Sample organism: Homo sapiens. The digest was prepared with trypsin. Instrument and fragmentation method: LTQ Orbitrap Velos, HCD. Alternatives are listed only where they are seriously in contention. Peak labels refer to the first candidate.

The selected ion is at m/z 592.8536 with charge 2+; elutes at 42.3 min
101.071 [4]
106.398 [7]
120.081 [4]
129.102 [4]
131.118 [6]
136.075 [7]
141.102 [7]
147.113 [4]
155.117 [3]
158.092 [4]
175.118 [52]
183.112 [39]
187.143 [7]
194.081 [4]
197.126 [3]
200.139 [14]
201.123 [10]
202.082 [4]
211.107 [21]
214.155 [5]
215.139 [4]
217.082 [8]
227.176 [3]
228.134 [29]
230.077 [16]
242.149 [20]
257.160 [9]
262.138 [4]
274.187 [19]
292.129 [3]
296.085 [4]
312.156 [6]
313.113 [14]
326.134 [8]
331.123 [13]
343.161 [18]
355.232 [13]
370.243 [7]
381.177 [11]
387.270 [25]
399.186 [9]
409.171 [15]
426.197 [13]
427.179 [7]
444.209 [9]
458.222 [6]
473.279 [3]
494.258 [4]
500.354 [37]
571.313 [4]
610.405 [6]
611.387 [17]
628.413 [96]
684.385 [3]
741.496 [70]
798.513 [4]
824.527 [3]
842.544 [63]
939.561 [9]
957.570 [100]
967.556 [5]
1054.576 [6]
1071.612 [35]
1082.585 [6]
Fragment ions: 175.118 (y1 +R); 274.187 (y2 +V); 387.270 (y3 +L); 500.354 (y4 +L); 628.413 (y5 +Q); 741.496 (y6 +I); 842.544 (y7 +T); 957.570 (y8 +D); 1071.612 (y9 +N); 228.134 (b2 +LN); 343.161 (b3 +D); 444.209 (b4 +T); 158.092 (y1-NH3); 257.160 (y2-NH3); 370.243 (y3-NH3); 611.387 (y5-NH3); 824.527 (y7-H2O); 939.561 (y8-H2O); 211.107 (b2-NH3); 326.134 (b3-NH3); 426.197 (b4-H2O); 427.179 (b4-NH3); 200.139 (a2); 187.143 (TI-CO internal); 197.126 (TI-H2O internal); 202.082 (ND-CO internal); 214.155 (IQ-CO internal); 215.139 (TI internal); 217.082 (DT internal); 227.176 (LL internal); 230.077 (ND internal); 242.149 (IQ internal); 313.113 (NDT-H2O internal); 331.123 (NDT internal); 355.232 (IQL internal); 458.222 (DTIQ internal); 101.071 (Q immonium)
Best match: LNDTIQLLVR 0.99
Modified residues: none
Theoretical neutral mass: 1183.6925 Da
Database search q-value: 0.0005
Protein: E3 ubiquitin-protein ligase UHRF1 (UHRF1, Q96T88)
Organism: Homo sapiens
Observed mass: 1183.693 Da
Order not fixed by the main ion series: none